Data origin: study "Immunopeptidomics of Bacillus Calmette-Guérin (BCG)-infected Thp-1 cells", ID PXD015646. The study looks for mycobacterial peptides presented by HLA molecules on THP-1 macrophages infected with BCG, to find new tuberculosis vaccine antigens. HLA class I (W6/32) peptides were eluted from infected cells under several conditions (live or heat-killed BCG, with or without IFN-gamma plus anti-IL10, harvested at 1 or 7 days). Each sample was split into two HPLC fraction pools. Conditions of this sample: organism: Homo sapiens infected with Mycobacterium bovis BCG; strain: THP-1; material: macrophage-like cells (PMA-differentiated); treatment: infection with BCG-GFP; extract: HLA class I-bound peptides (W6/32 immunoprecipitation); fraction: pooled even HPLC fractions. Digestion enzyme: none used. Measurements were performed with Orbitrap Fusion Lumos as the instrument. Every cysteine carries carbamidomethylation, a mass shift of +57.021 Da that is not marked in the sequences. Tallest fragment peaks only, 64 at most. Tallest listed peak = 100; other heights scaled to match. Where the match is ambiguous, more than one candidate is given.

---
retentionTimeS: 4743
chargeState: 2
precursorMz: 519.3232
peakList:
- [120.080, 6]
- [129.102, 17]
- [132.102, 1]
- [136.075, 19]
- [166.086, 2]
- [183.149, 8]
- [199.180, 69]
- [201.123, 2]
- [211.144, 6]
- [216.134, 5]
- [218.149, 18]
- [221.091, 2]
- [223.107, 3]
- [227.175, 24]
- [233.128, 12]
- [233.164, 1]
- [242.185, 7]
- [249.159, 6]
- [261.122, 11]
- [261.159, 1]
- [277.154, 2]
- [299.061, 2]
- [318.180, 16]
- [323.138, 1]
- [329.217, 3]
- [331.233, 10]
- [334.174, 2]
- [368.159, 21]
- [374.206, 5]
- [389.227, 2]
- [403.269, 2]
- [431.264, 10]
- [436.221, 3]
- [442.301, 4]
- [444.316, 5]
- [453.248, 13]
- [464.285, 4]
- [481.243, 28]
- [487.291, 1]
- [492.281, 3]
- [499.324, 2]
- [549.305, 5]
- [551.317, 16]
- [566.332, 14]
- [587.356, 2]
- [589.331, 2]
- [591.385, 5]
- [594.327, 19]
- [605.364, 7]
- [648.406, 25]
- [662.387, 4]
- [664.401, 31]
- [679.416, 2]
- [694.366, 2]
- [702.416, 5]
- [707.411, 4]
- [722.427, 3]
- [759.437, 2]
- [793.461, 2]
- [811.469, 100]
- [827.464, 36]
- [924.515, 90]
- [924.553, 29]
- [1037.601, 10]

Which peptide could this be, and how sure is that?
LLYGFLIKA
Confidence: very high

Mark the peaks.
218.149: y2 | 331.233: y3 | 444.316: y4 | 591.385: y5 | 648.406: y6 | 811.469: y7 | 924.553: y8 | 227.175: b2 | 594.327: b5 | 707.411: b6 | 201.123: y2-NH3 | 199.180: a2 | 566.332: a5 | 679.416: a6 | 221.091: YG internal | 233.164: FL-CO internal | 242.185: IK internal | 249.159: LY-CO internal | 261.159: FL internal | 277.154: LY internal | 318.180: GFL internal | 334.174: LYG internal | 368.159: YGF internal | 431.264: GFLI internal | 481.243: LYGF internal | 120.080: imm(F) | 136.075: imm(Y)
Another precursor seems to contribute: LPYLSKLGF (2+, m/z 519.30): 166.086: y1 | 211.144: b2 | 223.107: y2 | 374.206: b3 | 464.285: y4 | 487.291: b4 | 551.317: y5 | 664.401: y6 | 702.416: b6 | 827.464: y7 | 924.515: y8